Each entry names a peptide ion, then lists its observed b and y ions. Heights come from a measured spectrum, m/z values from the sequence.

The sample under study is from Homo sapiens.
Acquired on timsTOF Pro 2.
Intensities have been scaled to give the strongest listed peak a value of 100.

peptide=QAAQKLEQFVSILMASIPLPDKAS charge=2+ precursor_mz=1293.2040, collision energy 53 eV
399.199 | 46 b(4); 517.262 | 88 y(5); 527.294 | 33 b(5); 630.346 | 8 y(6); 640.378 | 31 b(6); 727.398 | 100 y(7); 769.420 | 35 b(7); 840.483 | 21 y(8)
927.515 | 27 y(9); 998.552 | 20 y(10); 1044.547 | 16 b(9); 1129.592 | 36 y(11); 1143.616 | 8 b(10); 1242.676 | 10 y(12); 1343.732 | 40 b(12); 1442.792 | 29 y(14)
1456.816 | 8 b(13); 1587.856 | 8 b(14); 1658.893 | 19 b(15); 1688.929 | 19 y(16)

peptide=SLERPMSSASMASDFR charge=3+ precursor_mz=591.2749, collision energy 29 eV
322.187 | 33 y(2); 401.200 | 15 b(7)++; 437.214 | 6 y(3); 444.716 | 15 b(8)++; 523.750 | 88 b(10)++; 524.246 | 36 y(4); 589.271 | 30 b(11)++; 595.283 | 100 y(5)
714.360 | 36 b(6); 726.324 | 25 y(6); 786.351 | 27 y(14)++; 813.356 | 23 y(7); 884.393 | 6 y(8); 888.424 | 51 b(8); 959.461 | 31 b(9); 1046.494 | 14 b(10)
1058.457 | 14 y(10)

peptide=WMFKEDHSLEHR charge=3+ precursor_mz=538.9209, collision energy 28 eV
312.178 | 48 y(2); 389.701 | 34 y(6)++; 441.220 | 31 y(3); 447.215 | 19 y(7)++; 465.195 | 78 b(3); 511.736 | 24 y(8)++; 531.229 | 24 b(8)++; 554.305 | 21 y(4)
575.784 | 54 y(9)++; 641.337 | 100 y(5); 649.318 | 80 y(10)++; 652.292 | 29 b(10)++; 714.838 | 75 y(11)++; 722.333 | 18 b(5); 778.395 | 39 y(6); 893.422 | 40 y(7)
1022.465 | 22 y(8)

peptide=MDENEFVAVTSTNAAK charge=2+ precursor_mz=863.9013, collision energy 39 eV
218.150 | 62 y(2); 247.075 | 45 b(2); 289.187 | 49 y(3); 376.117 | 72 b(3); 490.160 | 100 b(4); 504.278 | 59 y(5); 591.310 | 27 y(6); 619.203 | 86 b(5)
692.357 | 54 y(7); 766.271 | 33 b(6); 791.426 | 25 y(8); 862.463 | 42 y(9); 865.340 | 48 b(7); 936.377 | 46 b(8); 961.531 | 42 y(10); 1035.445 | 22 b(9)
1108.600 | 29 y(11); 1136.493 | 66 b(10); 1237.642 | 24 y(12); 1351.685 | 40 y(13); 1480.728 | 11 y(14); 1580.690 | 11 b(15)

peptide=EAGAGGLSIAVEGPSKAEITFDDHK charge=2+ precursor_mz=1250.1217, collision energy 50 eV
284.172 | 100 y(2); 399.199 | 24 y(3); 643.305 | 47 b(8); 756.389 | 20 b(9); 762.342 | 94 y(6)

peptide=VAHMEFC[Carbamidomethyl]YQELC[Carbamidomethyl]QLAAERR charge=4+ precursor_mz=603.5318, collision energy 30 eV
308.172 | 66 b(3); 331.220 | 21 y(2); 422.243 | 38 y(7)++; 438.181 | 30 b(7)++; 439.212 | 44 b(4); 502.259 | 100 y(8)++; 531.300 | 51 y(4); 558.801 | 63 y(9)++
568.255 | 53 b(5); 583.742 | 67 b(9)++; 602.337 | 8 y(5); 623.322 | 72 y(10)++; 687.351 | 38 y(11)++; 715.323 | 34 b(6); 715.421 | 9 y(6); 768.883 | 21 y(12)++
843.480 | 9 y(7); 848.898 | 36 y(13)++; 875.354 | 38 b(7); 1003.510 | 35 y(8); 1038.417 | 63 b(8); 1295.518 | 9 b(10)